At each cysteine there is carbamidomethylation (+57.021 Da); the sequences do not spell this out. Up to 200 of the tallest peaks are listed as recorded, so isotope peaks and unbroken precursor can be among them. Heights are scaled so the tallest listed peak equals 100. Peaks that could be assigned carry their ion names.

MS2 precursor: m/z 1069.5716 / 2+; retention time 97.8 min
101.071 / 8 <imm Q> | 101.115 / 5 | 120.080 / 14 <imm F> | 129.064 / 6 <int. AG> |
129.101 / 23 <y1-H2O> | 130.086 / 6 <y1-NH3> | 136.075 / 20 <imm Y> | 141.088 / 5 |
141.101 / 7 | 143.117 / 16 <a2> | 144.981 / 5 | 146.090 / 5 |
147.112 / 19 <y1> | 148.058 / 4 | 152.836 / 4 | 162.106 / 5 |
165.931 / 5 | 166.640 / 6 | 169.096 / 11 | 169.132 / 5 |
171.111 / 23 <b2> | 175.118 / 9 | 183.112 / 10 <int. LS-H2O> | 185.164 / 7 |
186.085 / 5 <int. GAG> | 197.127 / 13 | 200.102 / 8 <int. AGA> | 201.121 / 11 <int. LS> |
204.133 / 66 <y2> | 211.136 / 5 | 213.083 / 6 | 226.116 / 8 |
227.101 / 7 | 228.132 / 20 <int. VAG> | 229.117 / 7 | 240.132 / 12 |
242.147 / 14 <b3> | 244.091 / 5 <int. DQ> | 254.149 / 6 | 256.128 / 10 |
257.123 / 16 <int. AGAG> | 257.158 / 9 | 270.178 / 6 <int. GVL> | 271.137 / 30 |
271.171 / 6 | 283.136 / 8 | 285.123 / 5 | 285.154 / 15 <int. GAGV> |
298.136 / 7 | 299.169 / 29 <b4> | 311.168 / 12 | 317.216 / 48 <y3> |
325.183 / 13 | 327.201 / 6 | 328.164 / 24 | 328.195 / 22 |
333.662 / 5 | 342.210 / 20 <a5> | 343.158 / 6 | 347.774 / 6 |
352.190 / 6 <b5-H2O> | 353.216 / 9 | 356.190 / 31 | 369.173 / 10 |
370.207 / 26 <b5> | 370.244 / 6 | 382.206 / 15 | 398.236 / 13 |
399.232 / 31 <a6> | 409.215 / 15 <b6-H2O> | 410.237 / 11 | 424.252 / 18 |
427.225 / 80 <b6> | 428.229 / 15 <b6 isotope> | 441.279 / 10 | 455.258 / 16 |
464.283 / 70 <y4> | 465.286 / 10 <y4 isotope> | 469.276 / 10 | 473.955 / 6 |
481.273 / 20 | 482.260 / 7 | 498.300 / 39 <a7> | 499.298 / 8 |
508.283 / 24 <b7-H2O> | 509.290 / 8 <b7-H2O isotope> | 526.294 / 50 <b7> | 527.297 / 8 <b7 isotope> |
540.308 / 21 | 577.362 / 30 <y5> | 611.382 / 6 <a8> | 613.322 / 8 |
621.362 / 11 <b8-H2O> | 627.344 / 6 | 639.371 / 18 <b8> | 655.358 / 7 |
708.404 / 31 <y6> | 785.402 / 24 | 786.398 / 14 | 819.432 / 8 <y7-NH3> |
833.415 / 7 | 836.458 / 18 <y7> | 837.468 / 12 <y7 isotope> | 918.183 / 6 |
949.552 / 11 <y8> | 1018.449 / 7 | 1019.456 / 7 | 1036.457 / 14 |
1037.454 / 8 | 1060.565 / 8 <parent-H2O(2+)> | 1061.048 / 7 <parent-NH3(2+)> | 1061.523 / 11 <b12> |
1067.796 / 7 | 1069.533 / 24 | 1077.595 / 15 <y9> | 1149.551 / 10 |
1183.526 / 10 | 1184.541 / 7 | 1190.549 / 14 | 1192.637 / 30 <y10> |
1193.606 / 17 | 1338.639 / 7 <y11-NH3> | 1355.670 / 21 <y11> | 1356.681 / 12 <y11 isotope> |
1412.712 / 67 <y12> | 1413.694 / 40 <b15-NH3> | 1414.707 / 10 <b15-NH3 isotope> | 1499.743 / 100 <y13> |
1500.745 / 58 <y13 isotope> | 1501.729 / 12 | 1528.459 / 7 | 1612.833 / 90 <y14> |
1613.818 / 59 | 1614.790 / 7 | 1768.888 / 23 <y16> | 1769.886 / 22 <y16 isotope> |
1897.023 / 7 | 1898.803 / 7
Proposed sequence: AVAGAGVLSGYDQLQMLFLGK
Est. probability: 99%
PTMs: none | Chemical formula: C97H156N24O28S | Mass error: +2.1 ppm | Explained intensity: 64% | Cleavages seen: 19 of 20 | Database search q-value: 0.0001 | Measured neutral mass: 2137.129 Da

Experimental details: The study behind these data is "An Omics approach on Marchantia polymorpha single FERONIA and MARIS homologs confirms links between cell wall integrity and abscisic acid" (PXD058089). The sample was obtained from Marchantia polymorpha. Experimental condition: run type: fraction series; material: thallus with rhizoids; pooled conditions: Tak-1, Tak-2, Mpfer-1, Mpmri-1; extract: strong cation exchange fractionation; fraction: SCX fraction 7. The digest was prepared with trypsin. Peptides were fragmented with HCD and the spectra were recorded on Q Exactive Plus.